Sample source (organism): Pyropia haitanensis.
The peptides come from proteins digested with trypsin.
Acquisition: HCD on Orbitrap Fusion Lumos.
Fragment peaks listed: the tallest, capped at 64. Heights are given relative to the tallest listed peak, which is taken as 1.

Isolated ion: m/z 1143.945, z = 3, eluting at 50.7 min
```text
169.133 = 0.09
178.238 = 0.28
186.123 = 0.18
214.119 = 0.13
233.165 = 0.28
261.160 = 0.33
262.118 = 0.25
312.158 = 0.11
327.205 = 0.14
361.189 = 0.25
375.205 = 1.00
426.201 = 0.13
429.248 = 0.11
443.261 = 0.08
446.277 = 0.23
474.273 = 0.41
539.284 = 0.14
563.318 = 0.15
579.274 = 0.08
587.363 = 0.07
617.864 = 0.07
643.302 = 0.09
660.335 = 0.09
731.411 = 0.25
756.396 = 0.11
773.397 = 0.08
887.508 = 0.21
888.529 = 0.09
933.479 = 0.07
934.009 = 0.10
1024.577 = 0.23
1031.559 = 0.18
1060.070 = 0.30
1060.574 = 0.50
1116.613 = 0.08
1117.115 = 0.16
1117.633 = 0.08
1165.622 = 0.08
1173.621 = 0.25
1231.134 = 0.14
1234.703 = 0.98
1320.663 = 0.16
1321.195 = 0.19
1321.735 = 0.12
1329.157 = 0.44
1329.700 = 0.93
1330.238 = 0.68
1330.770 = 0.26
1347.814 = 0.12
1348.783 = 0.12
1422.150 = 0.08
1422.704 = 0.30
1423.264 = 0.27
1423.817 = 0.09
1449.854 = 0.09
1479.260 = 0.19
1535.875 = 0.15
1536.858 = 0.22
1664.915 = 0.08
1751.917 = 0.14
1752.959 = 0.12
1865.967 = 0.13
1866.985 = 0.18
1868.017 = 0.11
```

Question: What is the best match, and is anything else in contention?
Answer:
1) IFNVLGEPVDNLGPVNSESTLPIHRPAPAFTK (0.99)

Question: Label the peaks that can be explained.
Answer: 375.205 b3 | 1234.703 y11 | 1060.574 y20++ iso1 | 474.273 b4 | 261.160 b2 | 1060.070 y20++ | 233.165 a2 | 1330.770 y12-NH3 | 262.118 int FN | 731.411 y7 | 361.189 int FNV | 1173.621 y22++ | 446.277 a4 | 1024.577 y9 | 887.508 y8 | 186.123 int NV-CO | 1031.559 y19++ | 1866.985 y17 iso1 | 1117.115 y21++ iso1 | 563.318 y5 | 1535.875 y14 | 1231.134 y23++ | 539.284 int PVDNL | 1751.917 y16 | 327.205 int NVL | 214.119 int NV | 426.201 int PVDN | 1865.967 y17 | 1347.814 y12 | 756.396 b7-NH3 | 312.158 int PVD | 1116.613 y21++ | 1664.915 y15 | 617.864 y11++ | 933.479 y17++ | 587.363 b5

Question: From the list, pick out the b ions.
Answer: b2, b3, b4 and b5.

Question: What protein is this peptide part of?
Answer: ATP synthase subunit beta, chloroplastic (atpB, M9PRR3), residues 93 to 124.

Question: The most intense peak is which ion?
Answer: Assignment for m/z 375.205: b3, i.e. the first 3 residues (IFN), charge 1+.

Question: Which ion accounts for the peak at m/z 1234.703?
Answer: The m/z 1234.703 peak is y11, meaning the last 11 residues (PIHRPAPAFTK), charge 1+.